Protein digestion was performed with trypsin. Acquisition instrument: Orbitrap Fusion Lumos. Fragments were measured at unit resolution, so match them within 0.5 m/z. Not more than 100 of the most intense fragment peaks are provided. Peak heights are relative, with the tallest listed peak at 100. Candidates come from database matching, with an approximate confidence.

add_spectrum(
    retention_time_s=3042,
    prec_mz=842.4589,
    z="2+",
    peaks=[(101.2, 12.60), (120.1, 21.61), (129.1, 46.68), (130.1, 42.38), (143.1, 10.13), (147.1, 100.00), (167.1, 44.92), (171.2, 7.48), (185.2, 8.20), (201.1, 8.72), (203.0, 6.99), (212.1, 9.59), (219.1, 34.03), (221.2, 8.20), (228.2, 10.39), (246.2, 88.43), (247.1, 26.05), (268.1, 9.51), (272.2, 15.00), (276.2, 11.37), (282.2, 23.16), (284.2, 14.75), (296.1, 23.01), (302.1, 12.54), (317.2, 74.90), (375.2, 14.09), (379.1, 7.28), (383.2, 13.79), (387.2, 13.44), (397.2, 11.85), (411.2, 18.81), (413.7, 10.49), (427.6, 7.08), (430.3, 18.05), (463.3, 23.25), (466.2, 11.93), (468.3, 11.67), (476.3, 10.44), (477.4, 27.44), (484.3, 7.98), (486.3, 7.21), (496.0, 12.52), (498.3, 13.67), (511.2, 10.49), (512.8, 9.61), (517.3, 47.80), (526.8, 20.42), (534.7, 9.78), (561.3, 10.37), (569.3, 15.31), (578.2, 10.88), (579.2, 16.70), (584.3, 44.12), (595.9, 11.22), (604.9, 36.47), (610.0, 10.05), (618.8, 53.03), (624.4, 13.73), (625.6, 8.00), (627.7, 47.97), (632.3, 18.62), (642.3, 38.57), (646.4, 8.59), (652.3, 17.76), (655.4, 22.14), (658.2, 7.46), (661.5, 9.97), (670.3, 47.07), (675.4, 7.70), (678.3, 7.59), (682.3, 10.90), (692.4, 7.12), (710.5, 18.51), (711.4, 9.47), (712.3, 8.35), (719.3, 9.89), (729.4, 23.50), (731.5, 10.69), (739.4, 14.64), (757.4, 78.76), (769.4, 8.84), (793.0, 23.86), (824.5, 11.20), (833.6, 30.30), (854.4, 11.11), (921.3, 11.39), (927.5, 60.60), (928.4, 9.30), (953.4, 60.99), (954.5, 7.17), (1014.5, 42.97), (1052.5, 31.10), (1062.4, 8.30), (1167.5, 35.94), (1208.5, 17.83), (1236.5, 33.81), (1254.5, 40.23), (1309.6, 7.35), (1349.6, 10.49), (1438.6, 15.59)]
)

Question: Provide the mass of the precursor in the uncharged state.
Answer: Using (m/z − 1.00728) × 2, the mass is 1682.903 Da.

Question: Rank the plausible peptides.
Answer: VFQTH(cam)SPVVDSIAVK
Match confidence: 90%
Alternatives: none close

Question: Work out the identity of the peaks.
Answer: 147.1 -> y1, 246.2 -> y2, 317.2 -> y3, 430.3 -> y4, 517.3 -> y5, 632.3 -> y6, 731.5 -> y7, 927.5 -> y9, 1014.5 -> y10, 1208.5 -> y11, 604.9 -> y11++, 1309.6 -> y12, 655.4 -> y12++, 719.3 -> y13++, 793.0 -> y14++, 247.1 -> b2, 375.2 -> b3, 476.3 -> b4, 670.3 -> b5, 757.4 -> b6, 854.4 -> b7, 427.6 -> b7++, 953.4 -> b8, 477.4 -> b8++, 1052.5 -> b9, 1167.5 -> b10, 584.3 -> b10++, 1254.5 -> b11, 627.7 -> b11++, 1438.6 -> b13, 129.1 -> y1-H2O, 228.2 -> y2-H2O, 652.3 -> b5-H2O, 739.4 -> b6-H2O, 1349.6 -> b12-H2O, 675.4 -> b12-H2O++, 219.1 -> a2, 642.3 -> a5, 729.4 -> a6, 833.6 -> prec-H2O++, 120.1 -> immonium F, 928.4 -> y9 M+1, 954.5 -> b8 M+1

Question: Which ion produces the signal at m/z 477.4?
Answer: m/z 477.4 represents b8++, namely the first 8 residues (VFQTHSPV), charge 2+.

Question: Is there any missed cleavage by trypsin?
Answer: There are none.